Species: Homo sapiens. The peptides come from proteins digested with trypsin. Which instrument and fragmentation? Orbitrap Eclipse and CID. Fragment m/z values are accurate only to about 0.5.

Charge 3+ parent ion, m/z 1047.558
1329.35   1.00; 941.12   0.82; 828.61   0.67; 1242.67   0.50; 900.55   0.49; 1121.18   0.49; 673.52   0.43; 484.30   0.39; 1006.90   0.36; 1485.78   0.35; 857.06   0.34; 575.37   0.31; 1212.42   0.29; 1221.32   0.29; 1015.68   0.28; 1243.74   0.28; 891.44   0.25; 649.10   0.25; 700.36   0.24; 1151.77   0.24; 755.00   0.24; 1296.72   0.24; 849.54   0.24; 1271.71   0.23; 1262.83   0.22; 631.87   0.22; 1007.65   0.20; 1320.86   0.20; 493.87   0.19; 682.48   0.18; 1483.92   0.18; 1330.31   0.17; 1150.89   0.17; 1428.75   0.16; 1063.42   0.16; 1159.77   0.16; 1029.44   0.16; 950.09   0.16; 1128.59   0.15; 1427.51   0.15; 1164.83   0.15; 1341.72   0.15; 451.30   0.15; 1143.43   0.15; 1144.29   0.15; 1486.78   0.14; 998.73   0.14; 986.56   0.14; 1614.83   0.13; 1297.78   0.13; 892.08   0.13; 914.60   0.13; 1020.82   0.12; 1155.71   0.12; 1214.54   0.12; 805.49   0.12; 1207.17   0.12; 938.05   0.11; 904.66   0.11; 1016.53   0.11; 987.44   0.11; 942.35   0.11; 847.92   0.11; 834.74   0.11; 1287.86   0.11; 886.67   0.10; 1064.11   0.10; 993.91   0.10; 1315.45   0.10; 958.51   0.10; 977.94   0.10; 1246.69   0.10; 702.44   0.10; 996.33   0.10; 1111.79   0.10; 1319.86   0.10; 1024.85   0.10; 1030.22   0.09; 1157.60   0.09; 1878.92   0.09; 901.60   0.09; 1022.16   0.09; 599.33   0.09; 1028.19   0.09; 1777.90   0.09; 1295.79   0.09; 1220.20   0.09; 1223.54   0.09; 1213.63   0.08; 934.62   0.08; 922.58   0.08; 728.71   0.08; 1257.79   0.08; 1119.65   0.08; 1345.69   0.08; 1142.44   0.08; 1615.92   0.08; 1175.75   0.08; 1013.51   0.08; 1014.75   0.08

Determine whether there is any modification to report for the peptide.
Yes, a TMTpro tag on the N-terminus.

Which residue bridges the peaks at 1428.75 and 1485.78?
Gap: 57.03 | Match: glycine (G) | Residue mass: 57.02

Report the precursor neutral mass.
3139.652 Da; that is (m/z − 1.00728) times 3.

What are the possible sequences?
[TMTpro]-ALNVFHYLTYEGSVNLDSITDPVLR
Confidence: secure, 99%

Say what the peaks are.
484.30	y4
493.87	b6^2+
575.37	a3
599.33	y5
631.87	b8^2+
682.48	b9^2+ or y6-H2O
700.36	y6
702.44	b4
828.61	b11^2+
847.92	b12-H2O^2+
849.54	b5
857.06	b12^2+
891.44	b13-H2O^2+
900.55	y8
901.60	y8 13C
941.12	b14-H2O^2+
950.09	b14^2+
986.56	b6
1006.90	b15^2+
1015.68	y9
1016.53	y9 13C
1121.18	b17^2+
1128.59	y10
1155.71	b18-H2O^2+
1164.83	b18^2+
1220.20	y21^2+
1221.32	b19^2+
1242.67	y11
1243.74	y11 13C
1262.83	b8 or b20-H2O^2+
1271.71	b20^2+
1329.35	b21^2+
1341.72	y12
1345.69	b9-H2O
1427.51	b23^2+
1428.75	y13
1483.92	b24^2+
1485.78	y14
1486.78	y14 13C
1614.83	y15
1615.92	y15 13C
1777.90	y16
1878.92	y17

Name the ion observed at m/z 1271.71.
Ion: b20^2+. m/z: 1271.71. Corresponds to the first 20 residues (ALNVFHYLTYEGSVNLDSIT), charge 2+.

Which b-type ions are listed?
b4, b5, b6, b8, b11, b12, b14, b15, b17, b18, b19, b20, b21, b23 and b24.